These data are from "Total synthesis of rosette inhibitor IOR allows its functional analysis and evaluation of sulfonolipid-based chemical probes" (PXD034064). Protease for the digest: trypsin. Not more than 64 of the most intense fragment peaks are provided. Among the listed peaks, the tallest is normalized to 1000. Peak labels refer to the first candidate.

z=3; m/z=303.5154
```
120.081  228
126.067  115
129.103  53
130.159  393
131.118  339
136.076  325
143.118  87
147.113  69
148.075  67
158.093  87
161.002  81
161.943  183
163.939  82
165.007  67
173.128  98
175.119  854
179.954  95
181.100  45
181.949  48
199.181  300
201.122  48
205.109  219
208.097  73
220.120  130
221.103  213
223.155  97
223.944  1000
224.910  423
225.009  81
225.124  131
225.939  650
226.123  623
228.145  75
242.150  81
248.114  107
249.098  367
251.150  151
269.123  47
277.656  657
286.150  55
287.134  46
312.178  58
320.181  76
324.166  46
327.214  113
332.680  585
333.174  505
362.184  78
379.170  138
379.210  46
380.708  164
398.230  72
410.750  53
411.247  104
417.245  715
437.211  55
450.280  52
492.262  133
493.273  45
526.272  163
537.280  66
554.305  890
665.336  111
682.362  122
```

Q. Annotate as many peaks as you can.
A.
- y1, 175.119
- y3, 417.245
- y4, 554.305
- y4^2, 277.656
- y5, 682.362
- y6^2, 398.230
- y1-17, 158.093
- y2-18, 286.150
- y2-17, 287.134
- y4-17, 537.280
- y5-17, 665.336
- y5-18^2, 332.680
- y5-17^2, 333.174
- a2, 199.181
- internal LQH, 379.210

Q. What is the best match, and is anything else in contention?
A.
- LLQHLER (very strong)

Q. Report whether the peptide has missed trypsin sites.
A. None were missed.

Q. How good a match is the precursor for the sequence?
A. Error in ppm: +0.5 (calculated m/z 303.5153).

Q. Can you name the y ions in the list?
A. y1, y3, y4, y5 and y6.